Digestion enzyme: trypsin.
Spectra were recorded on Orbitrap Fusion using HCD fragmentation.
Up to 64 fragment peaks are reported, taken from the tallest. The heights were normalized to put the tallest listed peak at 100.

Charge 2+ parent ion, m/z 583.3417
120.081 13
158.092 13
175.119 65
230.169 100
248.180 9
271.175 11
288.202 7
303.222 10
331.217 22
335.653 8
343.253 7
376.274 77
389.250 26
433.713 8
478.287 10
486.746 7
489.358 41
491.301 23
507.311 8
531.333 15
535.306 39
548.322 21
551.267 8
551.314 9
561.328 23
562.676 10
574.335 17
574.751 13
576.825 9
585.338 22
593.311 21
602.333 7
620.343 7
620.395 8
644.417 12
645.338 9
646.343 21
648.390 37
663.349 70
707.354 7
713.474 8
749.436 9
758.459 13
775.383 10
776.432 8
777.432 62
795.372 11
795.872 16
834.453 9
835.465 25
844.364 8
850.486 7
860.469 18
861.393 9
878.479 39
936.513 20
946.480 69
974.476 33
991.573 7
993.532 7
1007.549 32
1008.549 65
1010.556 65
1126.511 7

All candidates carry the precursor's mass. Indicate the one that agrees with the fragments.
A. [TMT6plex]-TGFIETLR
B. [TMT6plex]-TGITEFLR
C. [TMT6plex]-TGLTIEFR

Select A ([TMT6plex]-TGFIETLR). Per candidate, the matched b and y ions number 9 for A, 6 for B and 4 for C.

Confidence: 99%
Fragment matches:
- 120.081: imm. F
- 158.092: y1-NH3+
- 175.119: y1+
- 230.169: intact tag
- 271.175: y2-NH3+
- 288.202: y2+
- 303.222: a1+
- 331.217: b1+
- 389.250: y3+
- 507.311: a3+
- 535.306: b3+
- 574.335: precursor-H2O++
- 620.395: a4+
- 648.390: b4+
- 749.436: a5+
- 777.432: b5+
- 835.465: y7+
- 850.486: a6+
- 860.469: b6-H2O+
- 878.479: b6+